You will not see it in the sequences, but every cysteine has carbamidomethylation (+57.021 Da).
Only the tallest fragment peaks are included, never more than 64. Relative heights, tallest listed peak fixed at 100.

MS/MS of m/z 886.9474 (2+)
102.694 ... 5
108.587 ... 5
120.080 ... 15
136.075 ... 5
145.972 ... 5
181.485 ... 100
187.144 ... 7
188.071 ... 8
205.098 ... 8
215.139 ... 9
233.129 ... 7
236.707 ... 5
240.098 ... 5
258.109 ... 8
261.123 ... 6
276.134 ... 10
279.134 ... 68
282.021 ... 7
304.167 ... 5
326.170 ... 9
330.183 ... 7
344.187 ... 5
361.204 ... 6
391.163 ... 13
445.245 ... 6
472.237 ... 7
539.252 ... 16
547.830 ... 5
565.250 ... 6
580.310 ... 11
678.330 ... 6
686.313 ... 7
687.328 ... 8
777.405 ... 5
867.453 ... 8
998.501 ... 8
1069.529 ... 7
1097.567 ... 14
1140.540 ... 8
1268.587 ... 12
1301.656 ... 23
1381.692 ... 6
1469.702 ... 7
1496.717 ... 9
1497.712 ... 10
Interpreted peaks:
a2	187.144
y1	205.098
b2	215.139
y2	304.167
b3-H2O	326.170
b3	344.187
b4	472.237
y6	777.405
y11	1301.656
b13	1469.702
Top hit: LTEQPELANKVDMVW
Confidence: 85%
Also possible: none
Molecular formula: C79H125N19O25S; Error: -0.7 ppm; Source protein: Dihydrofolate reductase (DHFR, P00374); Protein positions: 100-114; Organism: Homo sapiens; Precursor neutral mass: 1771.880 Da

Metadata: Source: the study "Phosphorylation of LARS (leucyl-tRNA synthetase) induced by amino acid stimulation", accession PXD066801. Biological source: Homo sapiens. Sample details: strain: HEK293T; material: cells; genotype: overexpression of FLAG-tagged LARS; extract: anti-FLAG affinity purification, in-gel digest of LARS band. enzyme=trypsin. These spectra were measured on Orbitrap Eclipse.